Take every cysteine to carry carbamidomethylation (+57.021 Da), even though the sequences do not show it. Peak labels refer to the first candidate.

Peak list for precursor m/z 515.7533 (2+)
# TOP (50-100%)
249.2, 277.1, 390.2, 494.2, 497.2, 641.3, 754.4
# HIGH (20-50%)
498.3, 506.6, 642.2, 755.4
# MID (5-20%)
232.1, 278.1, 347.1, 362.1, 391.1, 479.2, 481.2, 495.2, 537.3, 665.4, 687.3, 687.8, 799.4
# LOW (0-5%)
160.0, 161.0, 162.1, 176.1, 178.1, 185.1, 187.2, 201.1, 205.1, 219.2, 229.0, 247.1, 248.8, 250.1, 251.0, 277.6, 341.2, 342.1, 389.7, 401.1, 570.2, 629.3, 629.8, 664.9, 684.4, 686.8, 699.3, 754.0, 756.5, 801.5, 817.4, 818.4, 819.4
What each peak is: 232.1 [y2 +GR], 347.1 [y3 +D], 494.2 [y4 +F], 641.3 [y5 +F], 754.4 [y6 +L], 277.1 [b2 +(+26)-SY], 390.2 [b3 +L], 537.3 [b4 +F], 684.4 [b5 +F], 799.4 [b6 +D], 249.2 [a2], 362.1 [a3], 506.6 [precursor-H2O++], 391.1 [b3 isotope], 495.2 [y4 isotope], 642.2 [y5 isotope], 755.4 [y6 isotope]
Best match: (+26)-SYLFFDGR
Conf.: 70%
Measured neutral mass: 1029.492 Da

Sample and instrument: Source organism: Arabidopsis thaliana. The study examines how TTL3 and related TTL family members in Arabidopsis control lateral root formation, brassinosteroid response and cell wall properties. For proteomics, TTL3-GFP complexes were immunoprecipitated from seedlings and compared with free GFP controls to identify interacting proteins. Sample conditions: material: seedlings (2-week-old); extract: anti-GFP immunoprecipitate. Digested with trypsin. Measured on Orbitrap Fusion. Fragment tolerance: 0.5 m/z.